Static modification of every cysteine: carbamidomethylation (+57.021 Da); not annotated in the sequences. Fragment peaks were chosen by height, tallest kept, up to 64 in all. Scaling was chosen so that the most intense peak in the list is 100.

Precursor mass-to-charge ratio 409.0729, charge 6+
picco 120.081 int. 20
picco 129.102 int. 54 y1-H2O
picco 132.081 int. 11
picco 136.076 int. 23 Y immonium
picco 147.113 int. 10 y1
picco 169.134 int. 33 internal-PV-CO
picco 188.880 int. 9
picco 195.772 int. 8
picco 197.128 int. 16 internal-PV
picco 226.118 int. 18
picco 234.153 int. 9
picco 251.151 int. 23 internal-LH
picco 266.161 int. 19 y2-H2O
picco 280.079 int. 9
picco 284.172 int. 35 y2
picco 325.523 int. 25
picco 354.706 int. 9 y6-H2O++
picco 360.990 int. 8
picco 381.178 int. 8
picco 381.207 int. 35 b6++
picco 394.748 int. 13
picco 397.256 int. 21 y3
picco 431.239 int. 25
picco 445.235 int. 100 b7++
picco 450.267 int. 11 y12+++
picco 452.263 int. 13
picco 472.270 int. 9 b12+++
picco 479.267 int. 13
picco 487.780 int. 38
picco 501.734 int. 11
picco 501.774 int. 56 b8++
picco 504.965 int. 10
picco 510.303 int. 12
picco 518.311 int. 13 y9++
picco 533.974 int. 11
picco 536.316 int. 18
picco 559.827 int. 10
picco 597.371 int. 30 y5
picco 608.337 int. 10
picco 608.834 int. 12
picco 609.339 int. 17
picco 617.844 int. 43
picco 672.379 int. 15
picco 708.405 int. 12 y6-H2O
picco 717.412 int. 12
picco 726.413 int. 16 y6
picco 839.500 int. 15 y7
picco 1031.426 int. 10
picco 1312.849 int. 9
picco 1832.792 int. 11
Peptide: ADRVYRQLVANKPVLESLLHK (firm)
Mods: none; Elemental formula: C110H185N33O30; Error: -1.1 ppm; Bond coverage: 11 of 20; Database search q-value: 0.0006; Residues the ladder does not order: A1-R6, A10-K12, P13-V14, S17-L18

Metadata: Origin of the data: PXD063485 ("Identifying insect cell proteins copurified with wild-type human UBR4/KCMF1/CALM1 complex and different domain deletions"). The sample was sourced from Trichoplusia ni. Conditions of this sample: strain: High Five cells; material: purified recombinant human UBR4/KCMF1/CALM1 complex with copurified insect proteins; extract: HisTrap affinity and size-exclusion purification. Protein digestion was performed with trypsin. Note that the data were acquired on Orbitrap Exploris 480 with HCD fragmentation.